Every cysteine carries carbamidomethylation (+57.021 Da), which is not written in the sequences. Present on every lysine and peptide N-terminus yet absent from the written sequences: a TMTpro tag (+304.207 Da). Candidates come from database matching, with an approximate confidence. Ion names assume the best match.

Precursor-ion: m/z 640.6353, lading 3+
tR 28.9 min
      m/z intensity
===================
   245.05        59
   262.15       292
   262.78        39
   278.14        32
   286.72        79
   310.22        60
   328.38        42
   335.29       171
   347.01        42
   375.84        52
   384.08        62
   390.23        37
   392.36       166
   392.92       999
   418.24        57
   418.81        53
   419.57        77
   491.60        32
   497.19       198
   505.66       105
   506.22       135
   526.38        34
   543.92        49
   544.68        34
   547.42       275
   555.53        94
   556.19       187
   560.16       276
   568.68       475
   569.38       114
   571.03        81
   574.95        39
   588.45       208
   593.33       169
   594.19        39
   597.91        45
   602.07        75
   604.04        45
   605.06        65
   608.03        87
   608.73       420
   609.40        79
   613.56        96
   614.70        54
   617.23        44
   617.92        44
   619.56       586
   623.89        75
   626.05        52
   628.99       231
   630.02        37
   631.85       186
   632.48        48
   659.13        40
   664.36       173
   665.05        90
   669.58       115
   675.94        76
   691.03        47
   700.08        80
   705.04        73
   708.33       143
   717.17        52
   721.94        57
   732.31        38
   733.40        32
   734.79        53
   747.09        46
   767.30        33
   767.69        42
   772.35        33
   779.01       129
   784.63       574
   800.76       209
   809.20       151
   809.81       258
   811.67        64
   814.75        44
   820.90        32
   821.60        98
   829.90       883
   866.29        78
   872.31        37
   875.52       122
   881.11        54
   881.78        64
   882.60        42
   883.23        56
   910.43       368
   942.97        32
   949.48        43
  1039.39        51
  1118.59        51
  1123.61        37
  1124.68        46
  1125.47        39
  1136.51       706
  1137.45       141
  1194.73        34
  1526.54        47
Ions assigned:
262.15: y2 +SR
506.22: y4 +ED
593.33: y5 +S
708.33: y6 +D
910.43: y8 +TT
1039.39: y9 +E
1136.51: y10 +P
568.68: y10^2
418.24: b1 +I
555.53: b2 +H
669.58: b3 +N
335.29: b3^2
784.63: b4 +D
392.92: b4^2
505.66: b6^2 +PE
556.19: b7^2 +T
664.36: b9^2 +TD
829.90: b12^2 +SED
547.42: b7-18^2
594.19: y5+i
1137.45: y10+i
Suggested sequence: IHNDPETTDSEDSR (99%)
PTMs: only the fixed ones; Formula: C71[13C]7H123N21[15N]2O33; Explained intensity: 48%

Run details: Species of origin: Mus musculus. Sample details: material: retina; mixed conditions: nine mouse strains at 4, 12 and 18 months, both sexes, plus pooled carrier channel. Enzymatic digestion was performed using trypsin. The measurements used Orbitrap Eclipse as the mass spectrometer and CID for fragmentation. Fragment m/z values are accurate only to about 0.5.